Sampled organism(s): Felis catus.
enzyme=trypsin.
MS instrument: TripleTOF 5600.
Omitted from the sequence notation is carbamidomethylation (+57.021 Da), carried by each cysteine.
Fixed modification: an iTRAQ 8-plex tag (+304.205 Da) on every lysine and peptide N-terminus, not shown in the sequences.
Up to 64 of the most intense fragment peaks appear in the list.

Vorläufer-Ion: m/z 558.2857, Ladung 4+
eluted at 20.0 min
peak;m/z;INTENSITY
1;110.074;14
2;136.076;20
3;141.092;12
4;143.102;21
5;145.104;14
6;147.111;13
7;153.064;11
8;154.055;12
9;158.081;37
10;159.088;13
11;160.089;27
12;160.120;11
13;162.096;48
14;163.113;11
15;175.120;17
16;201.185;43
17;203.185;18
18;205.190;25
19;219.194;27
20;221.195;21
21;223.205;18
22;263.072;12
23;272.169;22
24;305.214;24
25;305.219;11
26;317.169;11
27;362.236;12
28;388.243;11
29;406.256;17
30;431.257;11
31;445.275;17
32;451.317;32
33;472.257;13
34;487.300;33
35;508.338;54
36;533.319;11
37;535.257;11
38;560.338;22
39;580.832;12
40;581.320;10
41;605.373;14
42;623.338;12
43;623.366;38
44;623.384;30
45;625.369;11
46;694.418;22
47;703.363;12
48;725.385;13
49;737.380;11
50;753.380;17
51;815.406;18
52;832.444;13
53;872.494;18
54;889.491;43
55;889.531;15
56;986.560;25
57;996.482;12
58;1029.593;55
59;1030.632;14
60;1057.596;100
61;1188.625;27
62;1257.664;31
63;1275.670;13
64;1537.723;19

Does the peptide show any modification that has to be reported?
Yes: oxidation on M10.

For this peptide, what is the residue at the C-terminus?
Lysine (K)

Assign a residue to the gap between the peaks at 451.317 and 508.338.
Gap: 57.021 | Match: glycine (G) | Residue mass: 57.021

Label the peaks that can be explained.
1057.596: b7
1029.593: a7
508.338: y2
889.491: b5
451.317: y1
1257.664: b9-H2O
1188.625: b8
986.560: b6
305.214: tag ion
1537.723: b11
872.494: b5-NH3
1275.670: b9

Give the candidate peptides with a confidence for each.
1. LGREEPAMSM(ox)DANGK	0.95
2. LGREEPAM(ox)SMDANGK	0.05

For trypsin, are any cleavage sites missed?
1: after R3.

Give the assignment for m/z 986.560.
The signal at m/z 986.560 is annotated b6: the first 6 residues (LGREEP), charge 1+.